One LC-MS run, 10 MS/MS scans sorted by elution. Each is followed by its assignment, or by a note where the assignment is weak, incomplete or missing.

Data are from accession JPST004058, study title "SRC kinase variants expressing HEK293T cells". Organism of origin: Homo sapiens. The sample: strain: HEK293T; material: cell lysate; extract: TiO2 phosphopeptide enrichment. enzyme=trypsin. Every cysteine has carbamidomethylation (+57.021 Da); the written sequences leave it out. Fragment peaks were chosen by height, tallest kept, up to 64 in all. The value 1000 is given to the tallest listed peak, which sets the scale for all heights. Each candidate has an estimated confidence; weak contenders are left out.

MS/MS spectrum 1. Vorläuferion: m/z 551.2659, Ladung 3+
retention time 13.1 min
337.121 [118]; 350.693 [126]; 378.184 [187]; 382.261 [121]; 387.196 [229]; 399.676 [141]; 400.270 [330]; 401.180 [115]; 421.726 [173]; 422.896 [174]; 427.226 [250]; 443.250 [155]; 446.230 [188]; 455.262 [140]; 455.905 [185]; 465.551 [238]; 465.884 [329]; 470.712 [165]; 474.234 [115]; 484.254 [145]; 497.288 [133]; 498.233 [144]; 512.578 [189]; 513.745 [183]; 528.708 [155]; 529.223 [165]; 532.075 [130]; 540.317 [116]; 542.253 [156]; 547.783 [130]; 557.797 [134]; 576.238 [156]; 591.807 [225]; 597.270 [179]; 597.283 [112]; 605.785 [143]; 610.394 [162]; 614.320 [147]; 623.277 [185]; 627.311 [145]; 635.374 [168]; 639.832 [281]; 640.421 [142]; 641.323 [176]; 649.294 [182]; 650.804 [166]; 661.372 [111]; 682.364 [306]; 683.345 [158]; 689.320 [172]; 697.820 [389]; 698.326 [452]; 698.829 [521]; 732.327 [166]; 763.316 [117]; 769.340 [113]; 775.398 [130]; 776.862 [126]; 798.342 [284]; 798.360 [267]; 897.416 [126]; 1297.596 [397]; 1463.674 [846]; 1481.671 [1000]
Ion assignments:
- y(3) +PKR, 400.270
- y(7), 798.342
- y(7)++, 399.676
- y(8) +V, 897.416
- y(11)++ +QGQ, 605.785
- y(12) +S, 1297.596
- y(12)++, 649.294
- y(13)++ +P, 697.820
- y(13)+++, 465.551
- y(14) +S, 1481.671
- y(15)++ +A, 776.862
- b(7), 627.311
- y(7)-H3PO4++, 350.693
- y(11)-NH3++, 597.270
- y(13)-NH3++, 689.320
- y(14)-H2O, 1463.674
- y(14)-H2O++, 732.327
- internal SQGQ, 401.180
- internal PSQGQ, 498.233
- y(13)+++ iso1, 465.884
- y(13)++ iso1, 698.326
- y(13)++ iso2, 698.829
Best hit: VASPSQGQVGSSS[Phospho]PKR, probability 70%; VASPSQGQVGSS[Phospho]SPKR, probability 15%; VASPSQGQVGS[Phospho]SSPKR, probability 15%
The doubt is over which residue is modified.

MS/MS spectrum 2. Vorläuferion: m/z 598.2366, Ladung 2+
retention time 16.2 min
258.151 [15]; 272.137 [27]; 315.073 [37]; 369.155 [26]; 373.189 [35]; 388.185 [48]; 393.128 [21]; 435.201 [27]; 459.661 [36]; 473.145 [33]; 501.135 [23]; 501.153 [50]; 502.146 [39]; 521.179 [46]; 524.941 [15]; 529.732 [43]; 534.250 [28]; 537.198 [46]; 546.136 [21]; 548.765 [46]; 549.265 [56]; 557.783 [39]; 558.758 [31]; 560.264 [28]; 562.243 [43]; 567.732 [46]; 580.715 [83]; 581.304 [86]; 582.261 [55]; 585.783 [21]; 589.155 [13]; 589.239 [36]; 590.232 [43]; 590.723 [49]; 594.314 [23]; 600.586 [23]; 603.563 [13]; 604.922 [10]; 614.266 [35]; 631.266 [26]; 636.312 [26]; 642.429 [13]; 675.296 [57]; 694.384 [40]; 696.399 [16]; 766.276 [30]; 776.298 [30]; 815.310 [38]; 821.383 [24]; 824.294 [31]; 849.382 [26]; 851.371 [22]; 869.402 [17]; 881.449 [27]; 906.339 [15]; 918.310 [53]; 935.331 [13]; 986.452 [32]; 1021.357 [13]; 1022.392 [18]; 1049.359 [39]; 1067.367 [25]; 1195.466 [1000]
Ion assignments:
- y(3) +Y[Phospho]MK, 521.179
- y(5) +MN, 766.276
- b(2) +DR, 272.137
- b(3) +T, 373.189
- b(6) +GMN, 675.296
- b(7) +Y[Phospho], 918.310
- b(7)++, 459.661
- b(8) +M, 1049.359
- y(7)-H2O, 906.339
- parent-H2O++, 589.239
- parent, 1195.466
Best hit: DRTGMNY[Phospho]MK, probability 90%

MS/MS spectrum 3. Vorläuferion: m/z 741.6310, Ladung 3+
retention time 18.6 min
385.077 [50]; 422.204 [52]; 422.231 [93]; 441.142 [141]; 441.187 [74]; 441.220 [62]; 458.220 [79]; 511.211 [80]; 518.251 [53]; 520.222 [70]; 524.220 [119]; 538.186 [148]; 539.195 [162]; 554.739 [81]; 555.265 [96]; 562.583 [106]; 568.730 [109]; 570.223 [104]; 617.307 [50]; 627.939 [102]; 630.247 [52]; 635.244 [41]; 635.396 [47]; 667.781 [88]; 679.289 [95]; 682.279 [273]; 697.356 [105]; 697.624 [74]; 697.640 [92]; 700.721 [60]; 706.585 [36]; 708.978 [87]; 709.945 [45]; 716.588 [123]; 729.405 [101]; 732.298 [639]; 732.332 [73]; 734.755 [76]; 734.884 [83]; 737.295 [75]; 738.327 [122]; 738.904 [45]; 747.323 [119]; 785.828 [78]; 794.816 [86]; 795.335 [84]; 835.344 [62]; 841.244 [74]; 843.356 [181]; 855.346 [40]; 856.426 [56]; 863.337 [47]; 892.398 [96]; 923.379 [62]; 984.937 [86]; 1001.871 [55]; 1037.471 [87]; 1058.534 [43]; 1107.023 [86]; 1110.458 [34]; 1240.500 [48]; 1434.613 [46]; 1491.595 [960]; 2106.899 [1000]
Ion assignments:
- y(4), 441.142
- y(5) +P, 538.186
- y(6) +P, 635.244
- y(7) +P, 732.298
- b(8), 855.346
- b(11)++ +GHS, 568.730
- b(14) +PEE, 1491.595
- b(15)++ +P, 794.816
- b(16)++ +P, 843.356
- y(9)-H3PO4, 892.398
- b(14)-H2O++, 737.295
- b(15)-H2O++, 785.828
- parent-H3PO4+++, 708.978
Best hit: DHMNASAQGHSPEEPPPPSS[Phospho]A, probability 45%; DHMNASAQGHSPEEPPPPS[Phospho]SA, probability 45%
The doubt is over which residue is modified.

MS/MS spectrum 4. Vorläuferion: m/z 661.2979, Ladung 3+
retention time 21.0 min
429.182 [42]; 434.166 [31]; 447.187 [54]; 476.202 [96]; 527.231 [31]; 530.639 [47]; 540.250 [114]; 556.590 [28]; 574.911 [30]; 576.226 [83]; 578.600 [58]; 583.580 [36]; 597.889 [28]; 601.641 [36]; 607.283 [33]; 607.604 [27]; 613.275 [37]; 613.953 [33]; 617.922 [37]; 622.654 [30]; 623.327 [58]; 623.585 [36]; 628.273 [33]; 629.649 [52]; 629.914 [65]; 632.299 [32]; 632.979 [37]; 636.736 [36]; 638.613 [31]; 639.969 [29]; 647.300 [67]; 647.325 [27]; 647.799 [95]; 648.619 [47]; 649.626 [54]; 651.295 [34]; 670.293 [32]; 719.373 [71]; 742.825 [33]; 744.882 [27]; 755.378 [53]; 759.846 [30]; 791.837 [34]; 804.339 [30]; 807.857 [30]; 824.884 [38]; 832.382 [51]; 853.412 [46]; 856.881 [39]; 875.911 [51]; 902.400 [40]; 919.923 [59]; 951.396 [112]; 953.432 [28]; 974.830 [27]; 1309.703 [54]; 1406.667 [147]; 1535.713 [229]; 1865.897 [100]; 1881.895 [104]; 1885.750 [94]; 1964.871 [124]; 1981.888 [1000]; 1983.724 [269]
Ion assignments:
- y(8), 951.396
- y(8)++, 476.202
- y(9)++ +K, 540.250
- y(11)++ +DV, 647.300
- y(12) +L, 1406.667
- y(13) +E, 1535.713
- y(14)++ +Q, 832.382
- y(15)++ +S, 875.911
- b(5), 447.187
- b(6) +E, 576.226
- b(8) +LD, 804.339
- y(8)-H3PO4, 853.412
- y(13)-H3PO4++, 719.373
- y(13)-NH3++, 759.846
- parent, 1981.888
- y(11)++ iso1, 647.799
Best hit: SGSSQELDVKPSAS[Phospho]PQER, probability 85%; SGSSQELDVKPS[Phospho]ASPQER, probability 5%
The doubt is over which residue is modified.

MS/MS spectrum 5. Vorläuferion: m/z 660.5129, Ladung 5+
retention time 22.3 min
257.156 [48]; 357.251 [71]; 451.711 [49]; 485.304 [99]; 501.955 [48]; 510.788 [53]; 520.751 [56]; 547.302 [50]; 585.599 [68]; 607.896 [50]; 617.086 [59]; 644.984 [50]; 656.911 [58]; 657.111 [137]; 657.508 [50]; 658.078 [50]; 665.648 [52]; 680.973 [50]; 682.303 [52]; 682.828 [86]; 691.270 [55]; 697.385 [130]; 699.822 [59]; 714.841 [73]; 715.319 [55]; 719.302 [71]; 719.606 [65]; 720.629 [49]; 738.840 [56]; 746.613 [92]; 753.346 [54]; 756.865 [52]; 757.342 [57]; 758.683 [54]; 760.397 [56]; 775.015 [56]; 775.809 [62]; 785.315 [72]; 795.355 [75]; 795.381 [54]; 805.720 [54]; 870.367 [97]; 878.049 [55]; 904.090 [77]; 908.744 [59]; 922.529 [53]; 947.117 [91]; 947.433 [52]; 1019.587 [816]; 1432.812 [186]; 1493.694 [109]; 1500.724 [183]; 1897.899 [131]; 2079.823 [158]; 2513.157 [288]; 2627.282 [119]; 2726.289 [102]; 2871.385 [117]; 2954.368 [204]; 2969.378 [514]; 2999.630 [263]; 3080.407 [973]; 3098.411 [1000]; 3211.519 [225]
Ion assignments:
- y(3) +PLK, 357.251
- y(4) +Q, 485.304
- y(6) +PD, 697.385
- y(8) +PK, 922.529
- y(9) +P, 1019.587
- y(13), 1432.812
- y(19)+++, 757.342
- y(23), 2726.289
- y(25) +NE, 2969.378
- y(26) +E, 3098.411
- y(27) +L, 3211.519
- y(25)-H3PO4, 2871.385
- y(26)-H2O, 3080.407
- y(26)-H3PO4++, 1500.724
- parent-H2O^5, 656.911
- parent-NH3^5, 657.111
Best hit: SLENETLNKEEDCHS[Phospho]PTSKPPKPDQPLK, probability 60%; SLENET[Phospho]LNKEEDCHSPTSKPPKPDQPLK, probability 20%; S[Phospho]LENETLNKEEDCHSPTSKPPKPDQPLK, probability 5%
The doubt is over which residue is modified.

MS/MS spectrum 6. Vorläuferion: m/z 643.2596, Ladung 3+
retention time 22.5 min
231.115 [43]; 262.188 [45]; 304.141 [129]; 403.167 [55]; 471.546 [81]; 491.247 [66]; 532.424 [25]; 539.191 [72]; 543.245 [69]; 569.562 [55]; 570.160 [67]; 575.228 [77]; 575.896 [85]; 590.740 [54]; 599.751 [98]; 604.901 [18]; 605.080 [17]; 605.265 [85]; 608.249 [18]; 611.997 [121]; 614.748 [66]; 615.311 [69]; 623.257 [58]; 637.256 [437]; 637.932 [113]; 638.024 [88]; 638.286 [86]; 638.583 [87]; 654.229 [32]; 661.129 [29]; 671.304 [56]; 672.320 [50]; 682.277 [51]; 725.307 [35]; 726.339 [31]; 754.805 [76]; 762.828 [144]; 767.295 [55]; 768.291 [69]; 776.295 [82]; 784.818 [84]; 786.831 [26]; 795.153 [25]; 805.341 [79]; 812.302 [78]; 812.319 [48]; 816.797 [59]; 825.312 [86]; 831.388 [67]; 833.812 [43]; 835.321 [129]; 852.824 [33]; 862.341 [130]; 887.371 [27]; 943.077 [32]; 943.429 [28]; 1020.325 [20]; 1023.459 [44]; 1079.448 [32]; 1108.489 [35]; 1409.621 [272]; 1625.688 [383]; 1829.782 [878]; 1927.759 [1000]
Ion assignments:
- y(8), 943.429
- y(14)++, 862.341
- y(14)+++, 575.228
- b(13)++, 776.295
- b(14)++ +D, 833.812
- y(12)-H3PO4, 1409.621
- y(13)-H3PO4++, 762.828
- y(14)-H3PO4, 1625.688
- b(4)-H2O, 403.167
- b(5)-H2O, 570.160
- b(8)-H3PO4, 887.371
- b(13)-H2O++, 767.295
- b(14)-H3PO4++, 784.818
- b(14)-NH3++, 825.312
- parent-H2O+++, 637.256
- parent, 1927.759
Best hit: GFTDS[Phospho]PHYSDHLNDSR, probability 85%

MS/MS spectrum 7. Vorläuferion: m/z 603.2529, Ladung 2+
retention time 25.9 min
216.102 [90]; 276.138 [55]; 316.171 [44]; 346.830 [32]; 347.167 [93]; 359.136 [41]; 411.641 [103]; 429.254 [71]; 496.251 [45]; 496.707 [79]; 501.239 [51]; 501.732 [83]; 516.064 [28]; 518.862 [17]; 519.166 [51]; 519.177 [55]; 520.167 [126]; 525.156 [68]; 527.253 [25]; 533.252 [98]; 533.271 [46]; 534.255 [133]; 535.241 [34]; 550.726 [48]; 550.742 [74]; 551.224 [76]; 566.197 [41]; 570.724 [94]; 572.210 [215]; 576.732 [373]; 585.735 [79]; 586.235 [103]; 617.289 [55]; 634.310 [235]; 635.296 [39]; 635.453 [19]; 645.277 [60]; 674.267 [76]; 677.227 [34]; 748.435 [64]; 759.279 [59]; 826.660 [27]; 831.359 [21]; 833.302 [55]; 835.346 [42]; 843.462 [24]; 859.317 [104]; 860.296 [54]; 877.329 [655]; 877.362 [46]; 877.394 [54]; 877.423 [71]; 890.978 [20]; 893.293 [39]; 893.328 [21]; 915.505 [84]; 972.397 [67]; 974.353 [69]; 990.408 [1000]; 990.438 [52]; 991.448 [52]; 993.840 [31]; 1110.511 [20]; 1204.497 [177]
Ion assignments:
- y(3) +DGR, 347.167
- y(4) +W, 533.252
- y(6) +Y[Phospho]T, 877.329
- y(7) +I, 990.408
- b(2) +SQ, 216.102
- b(4) +IY[Phospho], 572.210
- b(7) +TWD, 974.353
- y(6)-H2O, 859.317
- y(6)-NH3, 860.296
- y(7)-H2O, 972.397
- y(8)-H2O++, 550.726
- y(8)-NH3++, 551.224
- internal WDG, 359.136
Best hit: SQIY[Phospho]TWDGR, probability 99%

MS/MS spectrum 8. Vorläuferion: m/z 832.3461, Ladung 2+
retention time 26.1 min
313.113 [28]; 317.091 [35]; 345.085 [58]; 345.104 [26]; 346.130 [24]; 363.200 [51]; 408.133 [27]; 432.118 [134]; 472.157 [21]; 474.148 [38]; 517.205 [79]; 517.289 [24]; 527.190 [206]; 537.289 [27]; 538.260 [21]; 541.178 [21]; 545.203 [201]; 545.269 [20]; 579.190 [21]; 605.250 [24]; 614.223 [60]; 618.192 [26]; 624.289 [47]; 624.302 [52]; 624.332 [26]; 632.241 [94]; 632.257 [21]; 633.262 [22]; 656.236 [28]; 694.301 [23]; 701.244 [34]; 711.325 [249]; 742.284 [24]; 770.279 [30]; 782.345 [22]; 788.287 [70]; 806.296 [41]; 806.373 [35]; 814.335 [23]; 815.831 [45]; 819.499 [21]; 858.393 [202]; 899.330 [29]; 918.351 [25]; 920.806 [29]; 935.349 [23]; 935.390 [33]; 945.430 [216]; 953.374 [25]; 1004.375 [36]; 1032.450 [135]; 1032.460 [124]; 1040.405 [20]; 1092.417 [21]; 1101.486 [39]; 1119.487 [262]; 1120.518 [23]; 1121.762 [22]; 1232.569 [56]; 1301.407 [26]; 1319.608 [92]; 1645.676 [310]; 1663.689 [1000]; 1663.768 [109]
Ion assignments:
- y(3) +STR, 363.200
- y(6) +SSS, 624.289
- y(7) +S, 711.325
- y(8) +F, 858.393
- y(9) +S, 945.430
- y(10) +S, 1032.460
- y(11) +S, 1119.487
- y(12) +L, 1232.569
- y(13) +S, 1319.608
- b(2) +TY[Phospho], 345.085
- b(3) +S, 432.118
- b(4) +L, 545.203
- b(5) +S, 632.241
- b(7) +SS, 806.296
- b(8) +F, 953.374
- b(9) +S, 1040.405
- y(7)-NH3, 694.301
- y(11)-H2O, 1101.486
- b(4)-H2O, 527.190
- b(5)-H2O, 614.223
- b(6)-H2O, 701.244
- b(7)-H2O, 788.287
- b(8)-H2O, 935.349
- a(2), 317.091
- a(4), 517.205
- parent, 1663.689
Best hit: TY[Phospho]SLSSSFSSSSSTR, probability 99%

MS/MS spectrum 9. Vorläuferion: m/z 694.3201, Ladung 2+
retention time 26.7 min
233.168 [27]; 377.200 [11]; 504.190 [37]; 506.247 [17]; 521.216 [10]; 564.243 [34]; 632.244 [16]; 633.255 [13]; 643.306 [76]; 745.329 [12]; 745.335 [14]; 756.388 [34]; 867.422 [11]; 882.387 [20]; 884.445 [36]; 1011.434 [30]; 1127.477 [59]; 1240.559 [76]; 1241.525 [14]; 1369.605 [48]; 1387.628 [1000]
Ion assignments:
- y(3) +TEK, 377.200
- y(4) +E, 506.247
- y(5) +H, 643.306
- y(6) +L, 756.388
- y(7) +Q, 884.445
- y(8) +Y[Phospho], 1127.477
- y(8)++, 564.243
- y(9) +L, 1240.559
- b(3) +FLY[Phospho], 504.190
- b(4) +Q, 632.244
- b(5) +L, 745.335
- b(6) +H, 882.387
- b(7) +E, 1011.434
- b(9) +TE, 1241.525
- y(7)-NH3, 867.422
- a(2), 233.168
- parent, 1387.628
Best hit: FLY[Phospho]QLHETEK, probability 99%

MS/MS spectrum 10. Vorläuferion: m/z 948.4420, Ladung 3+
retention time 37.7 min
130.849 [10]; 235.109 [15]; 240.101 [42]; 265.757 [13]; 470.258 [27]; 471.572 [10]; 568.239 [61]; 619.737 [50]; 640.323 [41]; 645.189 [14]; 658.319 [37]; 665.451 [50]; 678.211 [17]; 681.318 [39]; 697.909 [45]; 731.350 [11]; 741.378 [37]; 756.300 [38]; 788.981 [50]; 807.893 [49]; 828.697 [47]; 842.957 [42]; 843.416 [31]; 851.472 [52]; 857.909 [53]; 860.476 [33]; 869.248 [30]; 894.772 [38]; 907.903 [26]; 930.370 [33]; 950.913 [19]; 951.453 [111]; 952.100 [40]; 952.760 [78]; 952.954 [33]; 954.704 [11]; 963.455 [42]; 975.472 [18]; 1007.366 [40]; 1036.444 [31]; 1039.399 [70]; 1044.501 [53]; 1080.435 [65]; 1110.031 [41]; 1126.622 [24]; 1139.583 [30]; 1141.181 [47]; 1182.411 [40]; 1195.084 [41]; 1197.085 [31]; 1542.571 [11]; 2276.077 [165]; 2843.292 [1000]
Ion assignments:
- y(14)++, 807.893
- y(15)++ +A, 843.416
- y(17)++ +ES, 951.453
- y(19)++ +SV, 1044.501
- y(20)++ +M, 1110.031
- y(21) +G, 2276.077
- y(22)++ +L, 1195.084
- b(5), 568.239
- b(7) +GM, 756.300
- b(5)-H3PO4, 470.258
- b(7)-H3PO4, 658.319
- parent, 2843.292
Best hit: TS[Phospho]SVLGMSVESAPAVEEEKGEELEQK, probability 30%; T[Phospho]SSVLGMSVESAPAVEEEKGEELEQK, probability 30%; TSS[Phospho]VLGMSVESAPAVEEEKGEELEQK, probability 30%
The doubt is over which residue is modified.